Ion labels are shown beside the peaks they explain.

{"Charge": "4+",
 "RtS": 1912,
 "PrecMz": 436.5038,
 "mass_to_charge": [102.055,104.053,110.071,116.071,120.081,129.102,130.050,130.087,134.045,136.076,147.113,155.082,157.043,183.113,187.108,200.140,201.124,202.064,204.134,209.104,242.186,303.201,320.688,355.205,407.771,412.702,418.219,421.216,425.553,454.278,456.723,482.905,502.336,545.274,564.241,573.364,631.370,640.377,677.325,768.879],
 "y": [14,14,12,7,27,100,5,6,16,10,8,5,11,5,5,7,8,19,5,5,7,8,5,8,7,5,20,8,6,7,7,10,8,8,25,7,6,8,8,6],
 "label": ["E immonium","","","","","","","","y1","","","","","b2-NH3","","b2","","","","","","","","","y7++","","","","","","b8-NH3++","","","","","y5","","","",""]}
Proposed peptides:
  KADKEIEDLKIKVVD, highly likely
Molecular formula: C77H135N19O26; Precursor mass error: +2.0 ppm; Matched intensity: 14%; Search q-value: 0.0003

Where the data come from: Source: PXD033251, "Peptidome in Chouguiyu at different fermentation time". Taxonomy: Siniperca chuatsi. The sample: material: fermented fish (Chouguiyu); treatment: spontaneous fermentation; time: 8 days fermentation; extract: peptide extract (0.01 M HCl, ethanol deproteinised). The spectra come from peptides that were not subjected to protease digestion. Tandem mass spectra were obtained on Q Exactive HF by means of HCD fragmentation.